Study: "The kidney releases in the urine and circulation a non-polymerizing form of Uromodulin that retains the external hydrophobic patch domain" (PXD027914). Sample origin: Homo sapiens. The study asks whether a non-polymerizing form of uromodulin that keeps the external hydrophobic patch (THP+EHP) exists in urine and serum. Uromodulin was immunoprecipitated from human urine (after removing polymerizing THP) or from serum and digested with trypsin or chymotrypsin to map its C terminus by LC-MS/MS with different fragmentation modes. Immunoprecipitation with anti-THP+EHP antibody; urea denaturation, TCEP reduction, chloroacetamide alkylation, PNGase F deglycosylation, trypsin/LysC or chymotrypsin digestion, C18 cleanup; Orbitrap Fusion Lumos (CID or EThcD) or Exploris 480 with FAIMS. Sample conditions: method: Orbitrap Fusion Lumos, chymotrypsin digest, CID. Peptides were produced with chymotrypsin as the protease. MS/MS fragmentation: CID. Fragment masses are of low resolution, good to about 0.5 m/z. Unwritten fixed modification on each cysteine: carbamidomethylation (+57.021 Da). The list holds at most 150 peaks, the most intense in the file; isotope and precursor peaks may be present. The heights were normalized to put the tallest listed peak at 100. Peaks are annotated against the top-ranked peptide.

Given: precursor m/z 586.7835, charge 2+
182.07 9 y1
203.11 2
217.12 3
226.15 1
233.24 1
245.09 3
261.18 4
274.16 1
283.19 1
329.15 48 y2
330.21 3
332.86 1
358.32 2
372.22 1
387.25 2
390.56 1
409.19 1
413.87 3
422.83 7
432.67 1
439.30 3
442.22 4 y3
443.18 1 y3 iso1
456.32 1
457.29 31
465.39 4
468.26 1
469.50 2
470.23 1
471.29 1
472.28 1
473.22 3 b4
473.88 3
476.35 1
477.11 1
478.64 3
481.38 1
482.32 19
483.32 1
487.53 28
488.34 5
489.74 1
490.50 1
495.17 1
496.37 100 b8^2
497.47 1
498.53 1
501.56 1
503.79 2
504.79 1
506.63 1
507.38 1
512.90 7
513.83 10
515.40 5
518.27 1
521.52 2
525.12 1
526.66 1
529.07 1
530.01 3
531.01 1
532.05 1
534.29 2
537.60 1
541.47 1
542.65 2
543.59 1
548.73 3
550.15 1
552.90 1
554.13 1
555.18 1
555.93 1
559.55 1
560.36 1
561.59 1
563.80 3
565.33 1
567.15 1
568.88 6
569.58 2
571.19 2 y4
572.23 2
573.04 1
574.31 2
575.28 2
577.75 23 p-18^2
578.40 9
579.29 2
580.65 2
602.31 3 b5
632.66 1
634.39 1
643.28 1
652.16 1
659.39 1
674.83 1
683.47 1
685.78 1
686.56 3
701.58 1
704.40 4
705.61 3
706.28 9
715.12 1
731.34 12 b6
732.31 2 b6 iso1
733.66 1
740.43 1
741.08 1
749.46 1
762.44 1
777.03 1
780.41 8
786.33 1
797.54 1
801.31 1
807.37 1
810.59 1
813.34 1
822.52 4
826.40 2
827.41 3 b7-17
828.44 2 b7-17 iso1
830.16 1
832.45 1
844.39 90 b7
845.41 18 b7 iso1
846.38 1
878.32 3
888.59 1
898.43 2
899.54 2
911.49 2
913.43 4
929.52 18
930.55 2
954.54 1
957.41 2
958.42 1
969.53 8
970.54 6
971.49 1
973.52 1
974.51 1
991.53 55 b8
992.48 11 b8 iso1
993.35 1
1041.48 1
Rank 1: NTRTEEIFY [99%]
Elemental formula: C52H77N13O18 | Calculated mass: 1171.5510 Da | Error: +1.3 ppm | Share of listed intensity explained: 53% | Cleavages seen: 5 of 8 | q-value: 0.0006 | From protein: Olfactomedin-4 (OLFM4, Q6UX06) | Protein positions: 447-455 | Taxon: Homo sapiens | Neutral mass: 1171.552 Da | Order taken from the database: N1-T4